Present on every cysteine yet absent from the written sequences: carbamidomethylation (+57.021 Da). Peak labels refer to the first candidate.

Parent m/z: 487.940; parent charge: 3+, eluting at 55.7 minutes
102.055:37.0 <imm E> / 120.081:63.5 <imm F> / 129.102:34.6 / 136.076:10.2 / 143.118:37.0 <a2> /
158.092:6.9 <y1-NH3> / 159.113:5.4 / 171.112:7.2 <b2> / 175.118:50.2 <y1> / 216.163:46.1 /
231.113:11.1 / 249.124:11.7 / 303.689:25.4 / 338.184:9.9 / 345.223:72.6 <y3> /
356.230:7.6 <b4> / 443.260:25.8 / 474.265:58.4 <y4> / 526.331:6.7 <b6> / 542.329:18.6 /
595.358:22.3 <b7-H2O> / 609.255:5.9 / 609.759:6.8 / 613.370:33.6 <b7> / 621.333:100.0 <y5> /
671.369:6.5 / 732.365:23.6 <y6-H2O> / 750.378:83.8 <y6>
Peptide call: AVKGGLSVEFEGLR
Conf.: very high, 99%
Modified residues: none; Molecular formula: C65H108N18O20; Monoisotopic mass: 1460.7987 Da; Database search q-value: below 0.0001; Source protein: 30S ribosomal protein S1 (rpsA, A0AAX1K3H4); Position in protein: 117-130; Taxon: Streptococcus mutans; Measured neutral mass: 1460.798 Da; Residues the ladder does not order: A1-V2, K3-G4, G5-L6, G12-L13

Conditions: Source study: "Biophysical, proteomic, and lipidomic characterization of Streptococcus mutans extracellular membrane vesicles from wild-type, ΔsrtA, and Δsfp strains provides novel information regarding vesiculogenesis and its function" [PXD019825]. Organism of origin: Streptococcus mutans serotype C. The digestion used trypsin. Recorded on Q Exactive HF.